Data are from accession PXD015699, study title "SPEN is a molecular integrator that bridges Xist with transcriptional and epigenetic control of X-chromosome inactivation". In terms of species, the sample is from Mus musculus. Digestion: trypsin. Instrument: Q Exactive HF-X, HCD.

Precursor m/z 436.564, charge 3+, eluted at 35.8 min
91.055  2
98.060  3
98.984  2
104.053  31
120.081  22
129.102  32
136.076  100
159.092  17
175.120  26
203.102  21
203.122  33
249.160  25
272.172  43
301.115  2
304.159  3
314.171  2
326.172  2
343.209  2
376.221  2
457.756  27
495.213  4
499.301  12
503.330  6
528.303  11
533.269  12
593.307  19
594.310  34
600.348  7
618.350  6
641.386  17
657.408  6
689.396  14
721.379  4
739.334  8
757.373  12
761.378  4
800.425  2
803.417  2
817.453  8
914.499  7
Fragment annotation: 104.05 [imm(M)]; 136.08 [imm(Y)]; 175.12 [y1]; 203.12 [a2]; 457.76 [y8++]; 503.33 [y4]; 600.35 [y5-H2O]; 618.35 [y5]; 689.40 [y6]; 800.43 [y7-NH3]; 817.45 [y7]; 914.50 [y8]
Hits: {"MVYPQADSKLR": "very high, 99%"}
PTMs: none
Formula: C57H94N16O17S
Matched intensity: 45%
Protein match: Nuclear pore complex protein Nup133 (Nup133, Q8R0G9)
Residues: 787-797